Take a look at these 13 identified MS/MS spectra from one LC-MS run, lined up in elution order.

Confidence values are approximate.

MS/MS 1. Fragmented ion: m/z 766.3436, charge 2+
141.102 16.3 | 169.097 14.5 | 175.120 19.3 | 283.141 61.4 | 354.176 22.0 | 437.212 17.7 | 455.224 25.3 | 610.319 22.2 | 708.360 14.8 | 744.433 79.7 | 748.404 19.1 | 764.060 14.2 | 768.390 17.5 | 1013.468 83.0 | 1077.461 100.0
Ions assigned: {"y1 +R": 175.120, "y10": 1077.461, "b2 +AP": 169.097, "b4 +GQ": 354.176, "b5 +T": 455.224, "y10-CH4SO": 1013.468, "b5-H2O": 437.212, "a2": 141.102, "int PGQ": 283.141}
Candidate: APGQTPGDASAEQM(+15.99)R
Confidence: fairly high
Elemental formula: C60H98N20O25S
Mass error: -0.4 ppm
Organism: Paracoccus denitrificans
Stretches of unproven order: A1-P2, G3-Q4, P6-M14

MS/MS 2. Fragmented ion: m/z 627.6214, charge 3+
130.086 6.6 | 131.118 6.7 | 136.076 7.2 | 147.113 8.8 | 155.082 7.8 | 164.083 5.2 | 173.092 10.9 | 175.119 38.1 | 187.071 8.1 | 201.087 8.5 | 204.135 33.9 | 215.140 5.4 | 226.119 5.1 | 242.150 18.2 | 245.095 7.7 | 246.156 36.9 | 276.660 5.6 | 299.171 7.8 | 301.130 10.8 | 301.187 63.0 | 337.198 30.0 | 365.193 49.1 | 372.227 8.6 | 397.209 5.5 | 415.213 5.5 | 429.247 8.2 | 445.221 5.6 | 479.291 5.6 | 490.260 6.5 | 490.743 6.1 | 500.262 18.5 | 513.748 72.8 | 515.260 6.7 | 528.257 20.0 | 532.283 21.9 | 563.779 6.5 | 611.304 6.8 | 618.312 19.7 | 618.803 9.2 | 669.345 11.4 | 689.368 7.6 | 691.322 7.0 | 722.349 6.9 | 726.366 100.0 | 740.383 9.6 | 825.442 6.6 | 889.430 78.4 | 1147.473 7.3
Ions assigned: {"y1 +K": 147.113, "y2 +G": 204.135, "y3 +P": 301.187, "y5 +GA": 429.247, "b3 +KKD": 372.227, "y1-NH3": 130.086, "imm. Y": 136.076}
Candidate: KKDPM(+15.99)PGYQEM(+15.99)DGAPGK
Confidence: fairly high
Elemental formula: C79H125N21O28S2
Mass error: -1.1 ppm
Organism: Paracoccus denitrificans
Stretches of unproven order: K1-D3, P4-D12, G13-A14

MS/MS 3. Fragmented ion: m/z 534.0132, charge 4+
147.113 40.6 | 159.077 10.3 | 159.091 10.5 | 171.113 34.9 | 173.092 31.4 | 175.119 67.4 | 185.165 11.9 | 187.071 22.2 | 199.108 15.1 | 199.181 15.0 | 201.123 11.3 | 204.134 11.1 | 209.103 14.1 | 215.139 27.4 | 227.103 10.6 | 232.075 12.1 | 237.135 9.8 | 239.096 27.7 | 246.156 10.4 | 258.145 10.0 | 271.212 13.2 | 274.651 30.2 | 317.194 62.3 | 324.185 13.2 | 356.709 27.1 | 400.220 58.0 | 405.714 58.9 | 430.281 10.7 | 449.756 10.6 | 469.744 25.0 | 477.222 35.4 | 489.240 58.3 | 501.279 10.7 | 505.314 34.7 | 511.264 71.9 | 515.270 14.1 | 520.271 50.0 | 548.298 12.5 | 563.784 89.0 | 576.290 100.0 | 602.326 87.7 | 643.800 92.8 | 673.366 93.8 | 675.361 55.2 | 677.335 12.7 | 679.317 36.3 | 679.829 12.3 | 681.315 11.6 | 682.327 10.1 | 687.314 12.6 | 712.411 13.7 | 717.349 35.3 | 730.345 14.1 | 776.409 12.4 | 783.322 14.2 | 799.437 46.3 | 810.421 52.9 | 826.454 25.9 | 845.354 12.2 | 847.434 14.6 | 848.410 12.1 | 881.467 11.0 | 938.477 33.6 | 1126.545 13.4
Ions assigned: {"y1 +R": 175.119, "y2 +A": 246.156, "y3 +A": 317.194, "y5 +GD": 489.240, "y6 +I": 602.326, "y7 +A": 673.366, "y8 +H": 810.421, "y8++": 405.714, "y9 +A": 881.467, "y10 +G": 938.477, "y10++": 469.744, "y11++ +T": 520.271, "y12++ +S": 563.784, "y13++ +C(+57.02)": 643.800, "y14++ +A": 679.317, "b5": 477.222, "b6 +V": 576.290, "b7 +V": 675.361, "b8 +T": 776.409, "b9 +A": 847.434, "y11-H2O++": 511.264, "a6": 548.298, "int TG": 159.077, "int AV": 171.113, "int TA": 173.092, "int DA": 187.071, "int VT": 201.123, "int HA": 209.103, "int AC(+57.02)": 232.075}
Candidate: GPNHAVVTAC(+57.02)STGAHAIGDAAR
Confidence: high
Elemental formula: C87H141N31O30S
Mass error: +2.6 ppm
Organism: Paracoccus denitrificans
Stretches of unproven order: G1-A5, G18-D19

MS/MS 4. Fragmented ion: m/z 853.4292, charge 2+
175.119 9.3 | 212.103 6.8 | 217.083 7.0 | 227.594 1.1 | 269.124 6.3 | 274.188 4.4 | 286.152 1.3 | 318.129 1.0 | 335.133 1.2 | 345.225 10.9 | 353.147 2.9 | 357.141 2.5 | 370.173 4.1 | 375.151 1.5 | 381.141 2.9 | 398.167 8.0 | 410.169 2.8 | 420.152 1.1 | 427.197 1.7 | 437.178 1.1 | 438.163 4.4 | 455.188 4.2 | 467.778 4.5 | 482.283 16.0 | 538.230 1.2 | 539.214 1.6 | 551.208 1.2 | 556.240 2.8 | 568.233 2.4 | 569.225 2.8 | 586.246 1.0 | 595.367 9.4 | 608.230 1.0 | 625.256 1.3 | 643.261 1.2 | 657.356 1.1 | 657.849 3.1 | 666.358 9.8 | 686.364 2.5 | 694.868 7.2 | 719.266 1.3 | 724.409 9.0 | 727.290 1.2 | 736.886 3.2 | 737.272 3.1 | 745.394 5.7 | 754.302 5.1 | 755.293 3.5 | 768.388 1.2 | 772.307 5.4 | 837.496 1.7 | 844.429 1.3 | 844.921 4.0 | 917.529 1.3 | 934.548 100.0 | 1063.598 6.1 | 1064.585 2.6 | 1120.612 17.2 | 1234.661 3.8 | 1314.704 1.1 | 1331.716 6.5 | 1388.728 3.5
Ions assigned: {"y1 +R": 175.119, "y2 +V": 274.188, "y3 +A": 345.225, "y4 +H": 482.283, "y5 +I": 595.367, "y6 +E": 724.409, "y7 +I": 837.496, "y8 +P": 934.548, "y8++": 467.778, "y9 +E": 1063.598, "y10 +G": 1120.612, "y11 +N": 1234.661, "y12 +P": 1331.716, "y12++": 666.358, "y13 +G": 1388.728, "y13++": 694.868, "y14++ +T": 745.394, "b2 +TD": 217.083, "b3 +T": 318.129, "b4 +G": 375.151, "b6 +PN": 586.246, "b7 +G": 643.261, "b8 +E": 772.307, "y8-NH3": 917.529, "y12-H2O++": 657.356, "y12-NH3++": 657.849, "y14-NH3++": 736.886, "b4-H2O": 357.141, "b6-H2O": 568.233, "b6-NH3": 569.225, "b7-H2O": 625.256, "b8-H2O": 754.302, "b8-NH3": 755.293, "parent-H2O++": 844.429, "parent-NH3++": 844.921, "int PN": 212.103, "int GPN": 269.124, "int TGPN": 370.173, "int PNGE": 398.167}
Candidate: TDTGPNGEPIEIHAVR
Confidence: high
Elemental formula: C72H116N22O26
Mass error: +0.4 ppm
Organism: Paracoccus denitrificans
Stretches of unproven order: T1-D2

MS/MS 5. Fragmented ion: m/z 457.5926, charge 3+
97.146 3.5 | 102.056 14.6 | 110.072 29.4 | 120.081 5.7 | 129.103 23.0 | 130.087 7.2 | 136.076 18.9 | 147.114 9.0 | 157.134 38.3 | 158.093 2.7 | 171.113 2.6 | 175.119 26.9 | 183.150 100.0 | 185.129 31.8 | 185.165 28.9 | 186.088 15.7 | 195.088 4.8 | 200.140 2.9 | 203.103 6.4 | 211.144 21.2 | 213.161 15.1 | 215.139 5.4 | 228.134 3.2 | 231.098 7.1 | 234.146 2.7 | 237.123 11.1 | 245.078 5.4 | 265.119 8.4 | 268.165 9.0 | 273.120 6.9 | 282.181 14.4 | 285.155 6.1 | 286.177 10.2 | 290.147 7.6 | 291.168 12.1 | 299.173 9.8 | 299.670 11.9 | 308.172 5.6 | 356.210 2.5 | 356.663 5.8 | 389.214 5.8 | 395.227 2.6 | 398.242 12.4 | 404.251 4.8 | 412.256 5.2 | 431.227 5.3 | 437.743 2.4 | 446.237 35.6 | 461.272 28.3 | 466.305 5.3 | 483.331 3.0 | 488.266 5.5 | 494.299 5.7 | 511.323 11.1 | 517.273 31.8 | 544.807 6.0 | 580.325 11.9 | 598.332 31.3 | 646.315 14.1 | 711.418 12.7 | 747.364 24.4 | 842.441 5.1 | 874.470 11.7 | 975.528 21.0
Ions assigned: {"y1 +R": 175.119, "y2 +D": 290.147, "y3 +V": 389.214, "y4 +G": 446.237, "y5 +A": 517.273, "y6 +E": 646.315, "y7 +T": 747.364, "b2 +LV": 213.161, "b4 +AN": 398.242, "b5 +L": 511.323, "y1-NH3": 158.093, "y2-NH3": 273.120, "y8-H2O": 842.441, "b5-NH3": 494.299, "a2": 185.165, "a5": 483.331, "int AGV": 228.134, "int VAN": 285.155, "int ANL": 299.173, "int ANLL": 412.256, "imm. E": 102.056}
Candidate: LVANLLTEAGVDR
Confidence: high
Elemental formula: C59H103N17O20
Mass error: -0.4 ppm
Organism: Paracoccus denitrificans
Stretches of unproven order: L1-V2, A3-N4

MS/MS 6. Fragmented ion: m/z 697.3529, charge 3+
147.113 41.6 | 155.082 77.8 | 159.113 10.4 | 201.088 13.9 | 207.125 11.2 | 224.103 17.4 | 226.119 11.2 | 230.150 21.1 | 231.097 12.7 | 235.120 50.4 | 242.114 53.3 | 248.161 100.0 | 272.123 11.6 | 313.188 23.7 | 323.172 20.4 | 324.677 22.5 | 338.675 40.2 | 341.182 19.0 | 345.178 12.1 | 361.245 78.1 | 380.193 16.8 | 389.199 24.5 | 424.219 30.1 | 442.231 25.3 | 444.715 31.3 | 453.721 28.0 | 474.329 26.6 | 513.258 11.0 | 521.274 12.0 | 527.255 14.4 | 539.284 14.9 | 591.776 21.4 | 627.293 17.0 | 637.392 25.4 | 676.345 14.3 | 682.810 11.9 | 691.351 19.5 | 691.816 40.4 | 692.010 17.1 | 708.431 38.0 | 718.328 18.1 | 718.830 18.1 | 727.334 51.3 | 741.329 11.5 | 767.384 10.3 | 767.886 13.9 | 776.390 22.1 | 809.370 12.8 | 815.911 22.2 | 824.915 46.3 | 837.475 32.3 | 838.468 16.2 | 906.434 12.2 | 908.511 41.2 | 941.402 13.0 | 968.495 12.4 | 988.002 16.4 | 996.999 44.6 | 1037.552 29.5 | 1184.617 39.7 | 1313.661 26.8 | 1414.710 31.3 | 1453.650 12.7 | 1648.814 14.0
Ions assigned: {"y1 +K": 147.113, "y2 +T": 248.161, "y3 +L": 361.245, "y4 +I": 474.329, "y5 +Y": 637.392, "y6 +A": 708.431, "y7 +E": 837.475, "y8 +A": 908.511, "y9 +E": 1037.552, "y10 +F": 1184.617, "y11 +E": 1313.661, "y12 +T": 1414.710, "y13++ +H": 776.390, "y14 +P": 1648.814, "y14++": 824.915, "y17++ +SVT": 968.495, "y18++ +G": 996.999, "b2 +PG": 155.082, "b3 +S": 242.114, "b4 +V": 341.182, "b5 +T": 442.231, "b6 +P": 539.284, "b7 +H": 676.345, "b7++": 338.675, "b8++ +T": 389.199, "b9 +E": 906.434, "b9++": 453.721, "b10++ +F": 527.255, "b11++ +E": 591.776, "b12++ +A": 627.293, "b13++ +E": 691.816, "b14 +A": 1453.650, "b14++": 727.334, "y2-H2O": 230.150, "y13-H2O++": 767.384, "y14-H2O++": 815.911, "y18-H2O++": 988.002, "b3-H2O": 224.103, "b4-H2O": 323.172, "b5-H2O": 424.219, "b6-H2O": 521.274, "b8-H2O++": 380.193, "b9-H2O++": 444.715, "b13-H2O++": 682.810, "b14-H2O++": 718.328, "a4": 313.188, "parent-H2O+++": 691.351, "int EA": 201.088, "int PH-CO": 207.125, "int TE": 231.097, "int PH": 235.120, "int AEA": 272.123, "int GSVT": 345.178, "b14-H2O++ 13C": 718.830, "y13-H2O++ 13C": 767.886}
Candidate: PGSVTPHTEFEAEAYILTK
Confidence: fairly high
Elemental formula: C95H144N22O31
Mass error: +0.0 ppm
Stretches of unproven order: none

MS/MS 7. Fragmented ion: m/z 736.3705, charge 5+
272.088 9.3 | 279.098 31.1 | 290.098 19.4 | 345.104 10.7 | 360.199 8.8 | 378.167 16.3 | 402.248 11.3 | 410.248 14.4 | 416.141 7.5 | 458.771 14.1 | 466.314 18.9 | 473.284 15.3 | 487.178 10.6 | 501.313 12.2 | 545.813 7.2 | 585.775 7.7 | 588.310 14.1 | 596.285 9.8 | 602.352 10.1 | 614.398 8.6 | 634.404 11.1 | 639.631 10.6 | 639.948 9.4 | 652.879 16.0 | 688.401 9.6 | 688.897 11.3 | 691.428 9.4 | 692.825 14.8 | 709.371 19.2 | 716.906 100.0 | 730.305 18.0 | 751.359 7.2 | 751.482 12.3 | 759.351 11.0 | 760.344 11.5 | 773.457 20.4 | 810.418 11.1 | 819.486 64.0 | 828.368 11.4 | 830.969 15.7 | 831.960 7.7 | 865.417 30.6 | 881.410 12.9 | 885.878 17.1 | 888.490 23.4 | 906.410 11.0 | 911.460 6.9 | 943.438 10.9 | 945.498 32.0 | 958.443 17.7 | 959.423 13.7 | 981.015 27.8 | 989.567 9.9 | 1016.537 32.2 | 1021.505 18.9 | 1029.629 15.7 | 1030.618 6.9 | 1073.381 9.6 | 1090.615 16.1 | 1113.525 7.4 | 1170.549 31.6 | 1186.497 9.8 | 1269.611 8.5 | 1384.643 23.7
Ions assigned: {"y3 +INR": 402.248, "y4 +V": 501.313, "y5 +L": 614.398, "y8 +THH": 989.567, "y9 +T": 1090.615, "y9++": 545.813, "y10++ +I": 602.352, "y11++ +T": 652.879, "y12++ +A": 688.401, "y13++ +G": 716.906, "y14++ +I": 773.457, "y15++ +D": 830.969, "y16++ +D": 888.490, "y17++ +N": 945.498, "y18++ +A": 981.015, "y19++ +A": 1016.537, "b5": 596.285, "b6 +I": 709.371, "b7 +T": 810.418, "b8 +T": 911.460, "b10 +SD": 1113.525, "b11 +G": 1170.549, "b11++": 585.775, "b12 +V": 1269.611, "b13 +D": 1384.643, "b13++": 692.825, "b18-NH3++": 943.438, "int DY": 279.098, "int NDD": 345.104, "int VDY": 378.167, "int ANDD": 416.141, "y12++ 13C": 688.897}
Candidate: VVMEHITTSDGVDYVAANDDIGATITTHHLVINR
Confidence: high
Elemental formula: C158H253N45O54S
Mass error: +0.2 ppm
Organism: Paracoccus denitrificans
Stretches of unproven order: V1-H5, S9-D10, Y14-V15, T27-H29, I32-R34

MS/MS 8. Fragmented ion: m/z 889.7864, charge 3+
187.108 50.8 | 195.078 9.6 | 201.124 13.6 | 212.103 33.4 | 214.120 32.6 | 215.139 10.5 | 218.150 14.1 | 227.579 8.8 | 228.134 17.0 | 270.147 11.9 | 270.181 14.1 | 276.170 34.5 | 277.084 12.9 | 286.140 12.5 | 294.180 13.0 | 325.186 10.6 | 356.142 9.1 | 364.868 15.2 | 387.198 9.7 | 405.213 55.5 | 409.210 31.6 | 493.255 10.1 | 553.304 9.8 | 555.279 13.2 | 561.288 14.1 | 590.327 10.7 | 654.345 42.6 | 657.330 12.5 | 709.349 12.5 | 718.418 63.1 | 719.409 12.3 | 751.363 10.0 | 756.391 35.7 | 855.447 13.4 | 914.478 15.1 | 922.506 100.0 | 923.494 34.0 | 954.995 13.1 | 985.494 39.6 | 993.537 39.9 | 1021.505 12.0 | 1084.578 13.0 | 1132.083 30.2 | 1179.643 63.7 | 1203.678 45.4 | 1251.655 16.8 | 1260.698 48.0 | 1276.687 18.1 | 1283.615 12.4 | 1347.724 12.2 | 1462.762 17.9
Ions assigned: {"y2 +AK": 218.150, "y5 +EFY": 657.330, "y6 +V": 756.391, "y7 +V": 855.447, "y10 +PNL": 1179.643, "y10++": 590.327, "b3 +TPA": 270.147, "b6 +LGD": 555.279, "b7 +V": 654.345, "b9 +PY": 914.478, "b10 +A": 985.494, "b11 +V": 1084.578, "y2-NH3": 201.124, "int LGD": 286.140, "int PNL": 325.186}
Candidate: TPALGDVPYAVQM(+15.99)EPNLVVEFYAK
Confidence: fairly high
Elemental formula: C123H187N27O37S
Mass error: +2.7 ppm
Organism: Paracoccus denitrificans
Stretches of unproven order: T1-A3, L4-D6, P8-Y9, Q12-E14, P15-L17, E20-Y22, A23-K24
Likely also present: SVMDSGPLAGFPVIDFK, 2+, precursor 890.45. Ions: b2 187.108, y2 294.180, y3 409.210, y6 718.418, y8 922.506, y9 993.537, y11 1203.678, y12 1260.698, y14 1462.762

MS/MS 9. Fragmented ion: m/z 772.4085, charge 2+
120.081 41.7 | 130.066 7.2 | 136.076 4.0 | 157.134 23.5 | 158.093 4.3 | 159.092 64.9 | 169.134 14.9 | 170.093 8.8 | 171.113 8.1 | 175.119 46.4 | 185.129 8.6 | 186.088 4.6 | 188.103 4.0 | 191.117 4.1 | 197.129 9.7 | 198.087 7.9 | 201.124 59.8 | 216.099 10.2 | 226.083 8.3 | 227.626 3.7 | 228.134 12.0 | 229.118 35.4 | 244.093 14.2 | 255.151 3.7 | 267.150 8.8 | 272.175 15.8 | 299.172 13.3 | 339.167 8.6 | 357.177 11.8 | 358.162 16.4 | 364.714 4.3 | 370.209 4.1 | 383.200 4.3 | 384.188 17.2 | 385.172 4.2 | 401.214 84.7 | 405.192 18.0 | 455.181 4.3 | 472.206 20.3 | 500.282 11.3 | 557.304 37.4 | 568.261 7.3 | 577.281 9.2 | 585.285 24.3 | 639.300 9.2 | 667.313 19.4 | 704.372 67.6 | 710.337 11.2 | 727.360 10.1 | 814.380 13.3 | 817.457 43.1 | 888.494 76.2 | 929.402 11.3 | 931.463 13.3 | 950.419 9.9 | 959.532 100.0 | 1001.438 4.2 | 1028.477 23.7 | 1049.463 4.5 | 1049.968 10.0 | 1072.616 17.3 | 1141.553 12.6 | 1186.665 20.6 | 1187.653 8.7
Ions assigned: {"y1 +R": 175.119, "y3 +PE": 401.214, "y4 +V": 500.282, "y5 +G": 557.304, "y6 +F": 704.372, "y7 +I": 817.457, "y8 +A": 888.494, "y9 +A": 959.532, "y10 +L": 1072.616, "y11 +N": 1186.665, "b2 +DL": 229.118, "b3 +E": 358.162, "b4 +N": 472.206, "b5 +L": 585.285, "b7 +AA": 727.360, "y1-NH3": 158.093, "y3-H2O": 383.200, "y3-NH3": 384.188, "b4-NH3": 455.181, "b5-NH3": 568.261, "b6-NH3": 639.300, "b7-NH3": 710.337, "a2": 201.124, "int LA-CO": 157.134, "int VP-CO": 169.134, "int LA": 185.129, "int VP": 197.129, "int EN-CO": 216.099, "int EN-H2O": 226.083, "int NL": 228.134, "int EN": 244.093, "int NLA": 299.172, "int LEN-H2O": 339.167, "int LEN": 357.177, "int NLAA": 370.209, "imm. F": 120.081}
Candidate: DLENLAAIFGVPER
Confidence: high
Elemental formula: C69H110N18O22
Mass error: -1.1 ppm
Organism: Paracoccus denitrificans
Stretches of unproven order: D1-L2, P12-E13
Likely also present: FAWIVDFPMYEK, 2+, precursor 773.37. Ions: b3 405.192, y5 667.313, y6 814.380, y7 929.402, y8 1028.477, y9 1141.553

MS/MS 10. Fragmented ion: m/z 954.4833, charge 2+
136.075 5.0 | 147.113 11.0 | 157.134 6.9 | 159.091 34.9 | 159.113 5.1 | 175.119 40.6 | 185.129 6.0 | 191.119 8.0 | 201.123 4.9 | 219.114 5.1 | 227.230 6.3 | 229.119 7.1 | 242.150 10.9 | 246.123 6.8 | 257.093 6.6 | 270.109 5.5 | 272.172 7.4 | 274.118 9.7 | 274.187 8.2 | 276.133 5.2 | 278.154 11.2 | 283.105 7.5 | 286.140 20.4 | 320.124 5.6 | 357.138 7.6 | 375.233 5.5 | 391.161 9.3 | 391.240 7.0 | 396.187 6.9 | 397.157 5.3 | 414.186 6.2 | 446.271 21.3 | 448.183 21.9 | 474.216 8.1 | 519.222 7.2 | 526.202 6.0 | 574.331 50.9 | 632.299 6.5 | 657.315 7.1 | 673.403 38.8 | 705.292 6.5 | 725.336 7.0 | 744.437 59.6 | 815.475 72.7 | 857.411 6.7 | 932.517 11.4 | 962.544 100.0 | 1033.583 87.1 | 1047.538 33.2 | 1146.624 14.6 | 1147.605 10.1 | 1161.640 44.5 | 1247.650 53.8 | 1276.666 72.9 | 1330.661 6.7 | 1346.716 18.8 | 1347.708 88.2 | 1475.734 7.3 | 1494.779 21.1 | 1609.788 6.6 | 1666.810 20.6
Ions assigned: {"y1 +R": 175.119, "y2 +V": 274.187, "y3 +T": 375.233, "y4 +A": 446.271, "y5 +Q": 574.331, "y6 +V": 673.403, "y7 +A": 744.437, "y8 +A": 815.475, "y9 +F": 962.544, "y10 +A": 1033.583, "y11 +Q": 1161.640, "y12 +D": 1276.666, "y13 +A": 1347.708, "y14 +F": 1494.779, "y15 +D": 1609.788, "y16 +G": 1666.810, "b3 +GAI": 242.150, "b7": 632.299, "y13-NH3": 1330.661, "b5-H2O": 396.187, "int AI-CO": 157.134, "int AI": 185.129, "int FA-CO": 191.119, "int TV": 201.123, "int FA": 219.114, "int IGD": 286.140, "int GDF": 320.124, "int GDFA": 391.161}
Candidate: GAIGDFADQAFAAVQATVR
Confidence: high
Elemental formula: C84H130N24O27
Mass error: -0.9 ppm
Organism: Paracoccus denitrificans
Stretches of unproven order: G1-I3
Likely also present: WSGTEVTVDGEELLIMK, 2+, precursor 953.98. Ions: y1 147.113, b2 274.118, y2 278.154, y3 391.240, y8 932.517, y9 1047.538, y11 1247.650, y12 1346.716

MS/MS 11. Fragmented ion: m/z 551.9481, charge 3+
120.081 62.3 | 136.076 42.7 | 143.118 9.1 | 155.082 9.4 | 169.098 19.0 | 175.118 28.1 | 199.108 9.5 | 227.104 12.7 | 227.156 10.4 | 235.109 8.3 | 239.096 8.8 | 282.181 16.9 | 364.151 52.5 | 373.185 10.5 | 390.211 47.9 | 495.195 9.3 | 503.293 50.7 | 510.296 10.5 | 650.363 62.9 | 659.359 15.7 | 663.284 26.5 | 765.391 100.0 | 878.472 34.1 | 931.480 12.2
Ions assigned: {"y1 +R": 175.118, "y3 +SQ": 390.211, "y4 +L": 503.293, "y5 +F": 650.363, "y6 +D": 765.391, "y7 +I": 878.472, "b3 +YEA": 364.151, "b4 +M": 495.195, "b6 +PA": 663.284, "y3-NH3": 373.185, "int PA": 169.098, "int PAL": 282.181, "int PALID": 510.296, "imm. F": 120.081, "imm. Y": 136.076}
Candidate: YEAMPALIDFLSQR
Confidence: high
Elemental formula: C75H116N18O22S
Mass error: -0.5 ppm
Organism: Paracoccus denitrificans
Stretches of unproven order: Y1-A3, P5-A6, S12-Q13

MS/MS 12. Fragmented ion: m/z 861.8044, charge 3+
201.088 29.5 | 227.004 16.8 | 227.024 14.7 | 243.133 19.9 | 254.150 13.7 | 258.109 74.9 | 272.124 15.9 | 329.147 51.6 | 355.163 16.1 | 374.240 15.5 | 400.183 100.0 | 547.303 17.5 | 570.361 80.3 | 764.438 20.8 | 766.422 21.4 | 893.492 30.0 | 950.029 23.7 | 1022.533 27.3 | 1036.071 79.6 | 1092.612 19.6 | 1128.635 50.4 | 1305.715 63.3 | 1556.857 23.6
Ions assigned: {"y3 +VQK": 374.240, "y5 +PV": 570.361, "y7 +GH": 764.438, "y8 +E": 893.492, "y9 +E": 1022.533, "y12 +GLL": 1305.715, "y17++": 950.029, "y19++ +TA": 1036.071, "y20++ +I": 1092.612, "b3 +GAE": 258.109, "b4 +A": 329.147, "b5 +A": 400.183, "int AE": 201.088, "int LE": 243.133, "int AEA": 272.124}
Candidate: GAEAAITALMVHLGLLEEGHPVVQK
Confidence: fairly high
Elemental formula: C115H191N31O34S
Mass error: +0.9 ppm
Organism: Paracoccus denitrificans
Stretches of unproven order: G1-E3, T7-A8, L9-L13, G14-L16, G19-H20, P21-V22, V23-K25

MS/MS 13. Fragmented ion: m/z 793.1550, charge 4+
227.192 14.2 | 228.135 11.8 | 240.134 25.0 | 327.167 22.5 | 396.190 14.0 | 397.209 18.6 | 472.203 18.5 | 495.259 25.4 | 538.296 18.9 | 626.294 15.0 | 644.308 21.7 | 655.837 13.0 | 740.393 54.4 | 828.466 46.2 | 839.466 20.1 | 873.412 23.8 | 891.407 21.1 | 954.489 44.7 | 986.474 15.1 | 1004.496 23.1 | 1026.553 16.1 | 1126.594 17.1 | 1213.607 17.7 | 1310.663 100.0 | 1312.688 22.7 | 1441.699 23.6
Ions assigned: {"y4": 538.296, "y6 +TT": 740.393, "y7 +V": 839.466, "y8 +D": 954.489, "y11 +STA": 1213.607, "y12 +P": 1310.663, "y12++": 655.837, "y13 +M": 1441.699, "b8": 891.407, "b9 +L": 1004.496, "b4-H2O": 397.209, "b9-H2O": 986.474, "int PAA": 240.134, "int PAAS": 327.167, "int PSTAD": 472.203}
Candidate: EALTFDDVLLVPAASSVMPSTADVTTYVTR
Confidence: fairly high
Elemental formula: C140H225N33O48S
Mass error: +0.3 ppm
Organism: Paracoccus denitrificans
Stretches of unproven order: E1-V8, L10-V17, S20-A22, Y27-R30

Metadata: The sample under study is from Paracoccus denitrificans PD1222. Sample details: strain: PD1222; material: cells; time: mid-exponential phase; extract: SDS lysate, tryptic peptides (SP3). The proteins had been digested by trypsin. Acquisition was done on Q Exactive.